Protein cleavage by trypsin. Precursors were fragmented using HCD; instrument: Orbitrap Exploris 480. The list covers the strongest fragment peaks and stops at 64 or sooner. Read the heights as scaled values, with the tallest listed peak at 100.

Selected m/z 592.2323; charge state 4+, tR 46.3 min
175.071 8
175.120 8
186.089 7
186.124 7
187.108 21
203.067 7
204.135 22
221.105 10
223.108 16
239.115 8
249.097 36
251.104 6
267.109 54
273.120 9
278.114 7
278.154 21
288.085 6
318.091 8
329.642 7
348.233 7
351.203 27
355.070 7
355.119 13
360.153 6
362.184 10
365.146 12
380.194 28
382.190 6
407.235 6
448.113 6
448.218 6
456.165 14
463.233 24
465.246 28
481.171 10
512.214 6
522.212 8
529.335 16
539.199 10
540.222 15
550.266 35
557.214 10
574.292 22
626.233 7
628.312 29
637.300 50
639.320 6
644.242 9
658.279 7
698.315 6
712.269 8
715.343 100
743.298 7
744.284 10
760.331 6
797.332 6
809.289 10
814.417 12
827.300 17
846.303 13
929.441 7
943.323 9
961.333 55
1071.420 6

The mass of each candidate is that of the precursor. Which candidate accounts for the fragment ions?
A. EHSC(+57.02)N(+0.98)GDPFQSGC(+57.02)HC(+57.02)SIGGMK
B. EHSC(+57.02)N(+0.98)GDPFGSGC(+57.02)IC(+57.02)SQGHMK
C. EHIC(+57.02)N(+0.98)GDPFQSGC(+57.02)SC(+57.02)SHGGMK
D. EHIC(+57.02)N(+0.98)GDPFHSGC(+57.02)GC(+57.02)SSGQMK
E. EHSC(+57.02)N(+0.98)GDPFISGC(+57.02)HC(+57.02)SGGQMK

(D)
b and y ions matched in the spectrum: 2 for A, 2 for B, 7 for C, 11 for D and 3 for E.

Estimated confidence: 0.95
Peak annotations: 267.109 b2 | 637.300 y6 | 249.097 b2-18 | 550.266 y5 | 380.194 b3 | 463.233 y4 | 278.154 y2 | 827.300 b7 | 540.222 b4 | 362.184 b3-18 | 809.289 b7-18 | 273.120 int(SGQ) | 522.212 b4-18 | 712.269 b6 | 239.115 a2 | 288.085 int(N(+0.98)GD) | 360.153 int(DPF) | 1071.420 b9 | 448.113 int(C(+57.02)N(+0.98)GD) | 797.332 y7 | 382.190 int(PFH)